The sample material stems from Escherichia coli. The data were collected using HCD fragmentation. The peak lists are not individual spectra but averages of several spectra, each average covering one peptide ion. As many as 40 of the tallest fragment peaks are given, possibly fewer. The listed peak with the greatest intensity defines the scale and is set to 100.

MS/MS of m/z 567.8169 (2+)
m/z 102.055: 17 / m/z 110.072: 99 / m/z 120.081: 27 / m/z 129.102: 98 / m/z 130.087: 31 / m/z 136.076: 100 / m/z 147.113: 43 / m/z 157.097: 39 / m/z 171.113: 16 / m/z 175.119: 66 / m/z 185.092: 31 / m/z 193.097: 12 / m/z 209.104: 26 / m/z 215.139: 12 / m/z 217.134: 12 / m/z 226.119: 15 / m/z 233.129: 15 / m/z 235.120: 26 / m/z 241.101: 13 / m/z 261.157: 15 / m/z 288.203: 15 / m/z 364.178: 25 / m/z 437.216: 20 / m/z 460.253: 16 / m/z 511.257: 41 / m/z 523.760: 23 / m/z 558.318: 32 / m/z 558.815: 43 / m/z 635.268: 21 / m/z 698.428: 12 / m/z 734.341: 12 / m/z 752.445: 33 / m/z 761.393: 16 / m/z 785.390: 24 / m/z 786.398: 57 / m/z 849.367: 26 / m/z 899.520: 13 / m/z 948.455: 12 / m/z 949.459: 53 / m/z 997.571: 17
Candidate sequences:
- HADLPLNLNK - very high
Modified residues: none; Monoisotopic mass: 1133.6193 Da; Explained intensity: 34%
Annotation: [(110.072, "immonium H"), (129.102, "y(1)-H2O"), (130.087, "y(1)-NH3"), (147.113, "y(1)"), (209.104, "b(2)"), (261.157, "y(2)"), (437.216, "b(4)"), (558.815, "p-H2O++"), (698.428, "y(6)"), (761.393, "b(7)"), (997.571, "y(9)")]